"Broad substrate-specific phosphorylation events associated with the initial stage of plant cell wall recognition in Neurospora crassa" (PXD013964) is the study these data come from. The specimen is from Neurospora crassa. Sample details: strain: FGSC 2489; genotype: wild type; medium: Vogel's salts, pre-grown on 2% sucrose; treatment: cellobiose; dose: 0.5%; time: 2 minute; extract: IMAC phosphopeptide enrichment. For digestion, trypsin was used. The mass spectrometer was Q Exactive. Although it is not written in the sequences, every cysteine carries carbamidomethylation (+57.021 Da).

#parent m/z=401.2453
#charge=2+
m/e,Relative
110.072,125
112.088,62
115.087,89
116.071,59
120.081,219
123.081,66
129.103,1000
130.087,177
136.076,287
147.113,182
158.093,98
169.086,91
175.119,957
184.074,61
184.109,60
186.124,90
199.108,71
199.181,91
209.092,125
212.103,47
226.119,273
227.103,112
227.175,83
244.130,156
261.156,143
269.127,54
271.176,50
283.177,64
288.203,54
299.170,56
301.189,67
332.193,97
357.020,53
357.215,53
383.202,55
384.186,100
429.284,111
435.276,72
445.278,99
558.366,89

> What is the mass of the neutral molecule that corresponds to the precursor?
That works out to 800.476 Da: (m/z − 1.00728) × 2.

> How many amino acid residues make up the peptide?
7 residues.

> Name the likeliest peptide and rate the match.
DKILANK [confident]

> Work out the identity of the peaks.
y1 +K at 147.113, y2 +N at 261.156, y3 +A at 332.193, y4 +L at 445.278, y5 +I at 558.366, b2 +DK at 244.130, b3 +I at 357.215, b5(2+) +LA at 271.176, y1-H2O at 129.103, y1-NH3 at 130.087, b2-H2O at 226.119, b2-NH3 at 227.103, LAN internal at 299.170

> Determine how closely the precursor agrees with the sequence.
Theory gives m/z 401.2451; the error is then +0.6 ppm.

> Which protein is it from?
Large ribosomal subunit protein uL10 (p0, Q96TJ5), residues 98 to 104.